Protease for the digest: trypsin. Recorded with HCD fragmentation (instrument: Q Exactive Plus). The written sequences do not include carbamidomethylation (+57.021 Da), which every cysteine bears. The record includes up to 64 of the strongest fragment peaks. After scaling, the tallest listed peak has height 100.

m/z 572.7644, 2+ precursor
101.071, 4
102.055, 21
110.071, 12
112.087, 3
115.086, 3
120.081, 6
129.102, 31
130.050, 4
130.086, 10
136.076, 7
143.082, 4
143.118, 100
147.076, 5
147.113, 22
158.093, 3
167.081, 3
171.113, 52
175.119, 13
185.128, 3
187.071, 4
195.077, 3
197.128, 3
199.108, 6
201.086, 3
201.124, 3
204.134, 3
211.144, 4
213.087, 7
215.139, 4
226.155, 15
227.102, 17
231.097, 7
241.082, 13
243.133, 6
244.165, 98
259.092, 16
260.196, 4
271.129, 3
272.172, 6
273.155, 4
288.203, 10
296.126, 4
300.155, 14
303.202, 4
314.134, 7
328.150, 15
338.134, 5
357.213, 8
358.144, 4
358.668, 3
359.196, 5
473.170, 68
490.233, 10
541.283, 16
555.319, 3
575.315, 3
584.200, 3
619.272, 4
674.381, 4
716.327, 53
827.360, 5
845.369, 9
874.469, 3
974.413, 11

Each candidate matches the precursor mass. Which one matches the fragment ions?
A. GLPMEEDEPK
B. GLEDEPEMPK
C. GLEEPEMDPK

GLEEPEMDPK, candidate C.

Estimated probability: 0.99
Peak identities: 147.11 is y1, 244.17 is y2, 359.20 is y3, 490.23 is y4, 619.27 is y5, 716.33 is y6, 358.67 is y6++, 845.37 is y7, 974.41 is y8, 171.11 is b2, 300.16 is b3, 129.10 is y1-H2O, 130.09 is y1-NH3, 226.16 is y2-H2O, 827.36 is y7-H2O, 143.12 is a2, 199.11 is internal EP-CO, 213.09 is internal DP, 215.14 is internal LE-CO, 227.10 is internal EP, 231.10 is internal EE-CO, 241.08 is internal EE-H2O, 243.13 is internal LE, 259.09 is internal EE, 358.14 is internal PEM, 473.17 is internal PEMD, 102.06 is Imm-E